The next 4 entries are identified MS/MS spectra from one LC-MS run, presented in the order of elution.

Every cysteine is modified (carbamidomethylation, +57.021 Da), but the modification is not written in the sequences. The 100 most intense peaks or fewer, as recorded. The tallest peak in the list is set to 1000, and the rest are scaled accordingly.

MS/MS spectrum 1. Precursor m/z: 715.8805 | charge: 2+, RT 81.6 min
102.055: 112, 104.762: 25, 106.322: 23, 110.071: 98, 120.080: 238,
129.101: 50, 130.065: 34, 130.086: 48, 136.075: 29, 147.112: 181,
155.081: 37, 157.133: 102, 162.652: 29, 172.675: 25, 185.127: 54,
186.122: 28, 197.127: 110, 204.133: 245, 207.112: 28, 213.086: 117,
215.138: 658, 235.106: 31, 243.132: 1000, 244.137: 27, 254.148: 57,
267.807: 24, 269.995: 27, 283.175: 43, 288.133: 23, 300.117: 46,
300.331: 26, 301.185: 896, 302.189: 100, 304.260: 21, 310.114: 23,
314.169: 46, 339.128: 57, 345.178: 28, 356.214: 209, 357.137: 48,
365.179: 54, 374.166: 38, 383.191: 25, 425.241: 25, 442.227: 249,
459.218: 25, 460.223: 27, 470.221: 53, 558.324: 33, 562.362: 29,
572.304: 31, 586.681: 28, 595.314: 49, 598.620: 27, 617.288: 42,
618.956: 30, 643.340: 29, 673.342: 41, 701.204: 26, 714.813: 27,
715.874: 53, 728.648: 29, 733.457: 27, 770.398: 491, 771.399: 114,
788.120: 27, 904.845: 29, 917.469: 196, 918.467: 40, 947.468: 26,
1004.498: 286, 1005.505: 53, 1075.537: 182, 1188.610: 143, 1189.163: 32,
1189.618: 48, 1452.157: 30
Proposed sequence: LELASFPDSGLPGK (confident, 99%)
Chemical formula: C65H103N15O21; Intensity explained: 79%; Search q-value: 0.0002; Order not shown by the fragments: L1-E2, S9-L11
Fragment ions: imm(E) at 102.06 | imm(F) at 120.08 | y1-H2O at 129.10 | y1-NH3 at 130.09 | y1 at 147.11 | internal PG at 155.08 | internal LA-CO at 157.13 | internal LA at 185.13 | y2-H2O at 186.12 | y2 at 204.13 | internal SF-CO at 207.11 | internal PD at 213.09 | a2 at 215.14 | internal SF at 235.11 | b2 at 243.13 | b2 iso1 at 244.14 | y3-H2O at 283.18 | internal PDS at 300.12 | y3 at 301.19 | y3 iso1 at 302.19 | internal ELA at 314.17 | b3 at 356.21 | internal PDSG at 357.14 | internal PDSGL at 470.22 | y6 at 558.32 | b6-H2O at 643.34 | y7 at 673.34 | p^2 at 715.87 | y8 at 770.40 | y8 iso1 at 771.40 | y9 at 917.47 | y9 iso1 at 918.47 | y10 at 1004.50 | y10 iso1 at 1005.51 | y11 at 1075.54 | y12 at 1188.61 | y12 iso1 at 1189.62

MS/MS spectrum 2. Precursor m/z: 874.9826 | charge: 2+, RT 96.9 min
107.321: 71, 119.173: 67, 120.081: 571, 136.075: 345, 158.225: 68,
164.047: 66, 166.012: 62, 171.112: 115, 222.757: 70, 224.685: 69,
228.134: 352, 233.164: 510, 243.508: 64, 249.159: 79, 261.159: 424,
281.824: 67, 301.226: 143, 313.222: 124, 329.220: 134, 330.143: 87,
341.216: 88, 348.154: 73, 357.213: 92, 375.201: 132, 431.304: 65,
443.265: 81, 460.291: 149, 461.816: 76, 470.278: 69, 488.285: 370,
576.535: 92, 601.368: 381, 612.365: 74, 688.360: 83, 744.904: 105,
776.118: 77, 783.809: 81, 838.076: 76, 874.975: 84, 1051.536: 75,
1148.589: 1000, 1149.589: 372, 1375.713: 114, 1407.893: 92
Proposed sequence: IFIGGLPSYLNAEQVK (probable, 90%)
Chemical formula: C82H129N19O23; Intensity explained: 76%; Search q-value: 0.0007; Protein: Splicing factor U2AF subunit (bma-uaf-1, A0A0J9Y9I9); Location: 298-313; Order not shown by the fragments: I1-F2, I3-G5, S8-L10, N11-E13, Q14-K16
Fragment ions: imm(F) at 120.08 | imm(Y) at 136.08 | internal IG at 171.11 | internal LN at 228.13 | a2 at 233.16 | b2 at 261.16 | internal PSY-H2O at 330.14 | internal IGGL at 341.22 | internal PSY at 348.15 | y3-NH3 at 357.21 | internal FIGG at 375.20 | a5 at 460.29 | b5-H2O at 470.28 | b5 at 488.29 | b6 at 601.37 | y6 at 688.36 | y14^2 at 744.90 | p^2 at 874.98 | y9 at 1051.54 | y10 at 1148.59 | y10 iso1 at 1149.59 | b13 at 1375.71

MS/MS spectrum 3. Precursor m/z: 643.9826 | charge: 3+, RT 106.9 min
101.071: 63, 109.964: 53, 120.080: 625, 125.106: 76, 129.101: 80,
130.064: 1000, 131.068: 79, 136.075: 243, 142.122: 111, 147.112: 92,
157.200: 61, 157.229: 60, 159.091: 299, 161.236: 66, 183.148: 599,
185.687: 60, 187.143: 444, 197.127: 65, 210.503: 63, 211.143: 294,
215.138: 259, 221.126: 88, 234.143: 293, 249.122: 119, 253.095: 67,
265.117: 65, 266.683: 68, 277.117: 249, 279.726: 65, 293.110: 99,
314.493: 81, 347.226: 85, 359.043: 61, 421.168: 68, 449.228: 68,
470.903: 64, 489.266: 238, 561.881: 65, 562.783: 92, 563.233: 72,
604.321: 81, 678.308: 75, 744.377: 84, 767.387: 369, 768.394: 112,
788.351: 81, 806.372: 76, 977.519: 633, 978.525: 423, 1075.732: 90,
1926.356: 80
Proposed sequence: LTFEEWM[Oxidation]PIYEQLSK (confident, 99%)
Chemical formula: C90H132N18O27S; Intensity explained: 71%; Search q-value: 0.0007; Protein: BMA-MLC-3 (bma-mlc-3, A0A0I9N6H9); Location: 59-73; Order not shown by the fragments: L1-T2, F3-W6, P8-I9, E11-Q12
Fragment ions: imm(Q) at 101.07 | imm(F) at 120.08 | y1-H2O at 129.10 | imm(Y) at 136.08 | y1 at 147.11 | imm(W) at 159.09 | internal PI-CO at 183.15 | a2 at 187.14 | b2-H2O at 197.13 | internal PI at 211.14 | b2 at 215.14 | internal TF-CO at 221.13 | y2 at 234.14 | internal TF at 249.12 | internal YE-CO at 265.12 | internal FE at 277.12 | internal YE at 293.11 | y3 at 347.23 | internal YEQ at 421.17 | y8^2 at 489.27 | y9^2 at 562.78 | y5 at 604.32 | y6 at 767.39 | y6 iso1 at 768.39 | b6-H2O at 788.35 | b6 at 806.37 | y8 at 977.52 | y8 iso1 at 978.53

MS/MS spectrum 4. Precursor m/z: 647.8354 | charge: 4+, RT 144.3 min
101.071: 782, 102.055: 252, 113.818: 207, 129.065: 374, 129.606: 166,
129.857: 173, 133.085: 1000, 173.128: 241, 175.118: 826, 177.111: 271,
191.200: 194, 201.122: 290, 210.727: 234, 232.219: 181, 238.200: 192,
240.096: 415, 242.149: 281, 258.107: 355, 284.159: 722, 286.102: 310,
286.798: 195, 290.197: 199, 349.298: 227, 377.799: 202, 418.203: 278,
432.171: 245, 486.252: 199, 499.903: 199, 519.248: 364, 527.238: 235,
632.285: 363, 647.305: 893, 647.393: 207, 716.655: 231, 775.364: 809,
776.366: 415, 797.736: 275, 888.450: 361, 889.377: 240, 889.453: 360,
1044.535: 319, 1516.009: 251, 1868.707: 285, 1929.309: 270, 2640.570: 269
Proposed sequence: SSEQSLQELTSLIQGVLQQTQDR (probable, 90%)
Chemical formula: C107H182N32O42; Intensity explained: 39%; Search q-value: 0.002; Order not shown by the fragments: S1-Q4, S5-L6, Q7-E8, L9-Q14, G15-V16, Q21-D22
Fragment ions: imm(Q) at 101.07 | imm(E) at 102.06 | y1 at 175.12 | b3-H2O at 286.10 | y3 at 418.20 | b4 at 432.17 | y4 at 519.25 | b6 at 632.29 | y6 at 775.36 | y6 iso1 at 776.37 | y7 at 888.45 | b8 at 889.38 | y7 iso1 at 889.45 | y9 at 1044.54

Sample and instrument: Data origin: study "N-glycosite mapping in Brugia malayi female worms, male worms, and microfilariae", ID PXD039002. In terms of species, the sample is from Brugia malayi. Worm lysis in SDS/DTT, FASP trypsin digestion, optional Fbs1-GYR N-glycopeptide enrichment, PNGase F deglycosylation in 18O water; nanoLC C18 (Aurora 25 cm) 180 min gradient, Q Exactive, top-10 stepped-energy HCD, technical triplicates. Sample conditions: material: whole worms; time: adult female; treatment: PNGase F deglycosylation in 18O water; extract: total tryptic peptides (no enrichment). The digesting enzyme was trypsin. Instrument used: Q Exactive. Fragmentation used: HCD.